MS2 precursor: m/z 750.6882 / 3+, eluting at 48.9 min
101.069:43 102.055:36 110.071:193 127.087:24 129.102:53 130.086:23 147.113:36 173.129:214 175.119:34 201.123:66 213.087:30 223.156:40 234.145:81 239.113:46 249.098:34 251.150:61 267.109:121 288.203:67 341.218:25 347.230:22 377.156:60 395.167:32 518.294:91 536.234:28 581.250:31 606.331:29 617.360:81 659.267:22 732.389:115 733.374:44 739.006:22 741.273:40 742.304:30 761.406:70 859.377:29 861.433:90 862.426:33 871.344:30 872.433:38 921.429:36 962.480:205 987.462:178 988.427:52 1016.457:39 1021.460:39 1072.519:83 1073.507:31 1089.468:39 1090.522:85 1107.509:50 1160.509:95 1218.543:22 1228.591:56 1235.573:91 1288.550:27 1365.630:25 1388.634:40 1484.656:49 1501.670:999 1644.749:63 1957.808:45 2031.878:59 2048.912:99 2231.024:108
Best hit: TVEDREEETAQTEDVTELR, probability 90%
Chemical formula: C90H148N26O41 | Calculated mass: 2249.0295 Da | Mass error: +5.9 ppm | Explained intensity: 30% | Cleavages seen: 12 of 18 | Protein: WD repeat-containing protein on Y chromosome (WDY, B4F7L9) | Position in protein: 925-943
Peak labels: y1 +R (175.119), y2 +L (288.203), y4 +TE (518.294), y5 +V (617.360), y6 +D (732.389), y7 +E (861.433), y8 +T (962.480), b2 +TV (201.123), b7 (859.377), b8 +E (988.427), b9 +T (1089.468), b10 +A (1160.509), y9-H2O (1072.519), y9-NH3 (1073.507), y17-H2O++ (1016.457), b9-H2O++ (536.234), a2 (173.129), Q immonium (101.069), E immonium (102.055)
Probably co-isolated: HEQWC[Carbamidomethyl]PTSELSK (2+), giving y1 (147.113), y2 (234.145), b2 (267.109), y3 (347.230), b3 (395.167), b4 (581.250), b5 (741.273), y7 (761.406), y8 (921.429), y9 (1107.509), y10 (1235.573)

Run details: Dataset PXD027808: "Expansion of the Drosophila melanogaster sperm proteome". Source species: Drosophila melanogaster. Recorded for this sample: strain: w1118; material: sperm from seminal vesicles; time: 7 days old; medium: cornmeal medium. Digestion protease: trypsin. Instrument = Q Exactive.